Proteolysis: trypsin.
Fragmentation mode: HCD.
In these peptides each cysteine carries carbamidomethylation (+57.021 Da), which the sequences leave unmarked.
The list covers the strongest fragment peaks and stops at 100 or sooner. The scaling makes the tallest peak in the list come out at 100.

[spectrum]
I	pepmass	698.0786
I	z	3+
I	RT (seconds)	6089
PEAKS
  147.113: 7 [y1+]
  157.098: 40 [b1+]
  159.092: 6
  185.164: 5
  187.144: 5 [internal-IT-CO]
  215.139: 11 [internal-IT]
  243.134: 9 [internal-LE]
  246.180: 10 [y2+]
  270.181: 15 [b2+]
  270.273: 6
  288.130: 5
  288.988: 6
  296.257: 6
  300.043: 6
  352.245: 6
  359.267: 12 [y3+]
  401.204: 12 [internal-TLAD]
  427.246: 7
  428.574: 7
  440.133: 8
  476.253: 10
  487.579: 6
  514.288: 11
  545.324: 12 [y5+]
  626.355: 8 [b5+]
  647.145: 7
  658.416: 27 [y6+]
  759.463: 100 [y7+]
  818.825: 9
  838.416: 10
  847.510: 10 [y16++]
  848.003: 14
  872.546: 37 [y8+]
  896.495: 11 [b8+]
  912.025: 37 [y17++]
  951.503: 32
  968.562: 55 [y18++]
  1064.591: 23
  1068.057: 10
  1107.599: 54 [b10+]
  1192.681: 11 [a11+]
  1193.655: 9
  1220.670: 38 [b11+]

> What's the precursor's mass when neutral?
2091.214 Da; that is (m/z − 1.00728) times 3.

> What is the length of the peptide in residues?
The peptide has 19 residues.

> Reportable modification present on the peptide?
Yes. To report: carbamylation on the N-terminus.

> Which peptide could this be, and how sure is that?
[+43.0058]-ILENLRGGPNIITLADIVK
Chance of being right: 99%
Alternative assignments: -